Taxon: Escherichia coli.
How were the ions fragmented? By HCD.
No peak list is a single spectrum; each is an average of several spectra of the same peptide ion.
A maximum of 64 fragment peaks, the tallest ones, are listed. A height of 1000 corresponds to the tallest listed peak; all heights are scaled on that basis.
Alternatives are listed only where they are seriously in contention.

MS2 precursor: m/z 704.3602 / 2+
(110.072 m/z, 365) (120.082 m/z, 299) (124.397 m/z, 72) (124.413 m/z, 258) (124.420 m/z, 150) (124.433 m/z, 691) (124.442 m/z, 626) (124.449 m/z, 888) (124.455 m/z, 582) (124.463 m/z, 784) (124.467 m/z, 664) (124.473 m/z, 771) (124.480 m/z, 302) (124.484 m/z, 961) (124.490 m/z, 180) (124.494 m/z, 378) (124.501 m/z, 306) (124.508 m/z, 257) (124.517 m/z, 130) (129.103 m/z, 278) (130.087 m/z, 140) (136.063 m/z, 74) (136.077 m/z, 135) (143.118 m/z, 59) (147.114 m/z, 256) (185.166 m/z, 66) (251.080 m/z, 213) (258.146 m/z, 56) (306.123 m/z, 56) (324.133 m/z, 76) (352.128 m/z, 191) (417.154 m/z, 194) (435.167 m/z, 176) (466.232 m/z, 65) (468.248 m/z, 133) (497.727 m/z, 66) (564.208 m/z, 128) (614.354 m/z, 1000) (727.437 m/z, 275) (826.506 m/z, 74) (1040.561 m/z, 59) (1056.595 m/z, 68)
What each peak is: 147.114 y_1 +K; 614.354 y_6; 727.437 y_7 +I; 826.506 y_8 +V; 1056.595 y_10 +TE; 352.128 b_3 +IGT(+79.97); 129.103 y_1-H2O; 130.087 y_1-NH3; 258.146 y_2-H2O; 435.167 b_4-H2O; 564.208 b_5-H2O; 143.118 a_2; 324.133 a_3
Best candidate: IGT(+79.97)TEVIPGLAEK
Estimated confidence: 0.85
Other contenders: something unlisted [0.15]
Chemical formula: C59H103N14O23P | Calculated mass: 1406.7058 Da | Share of listed intensity explained: 22% | Bond coverage: 5 of 12 | Protein: Dipeptide-binding protein (dppA, P23847) | Taxon: Escherichia coli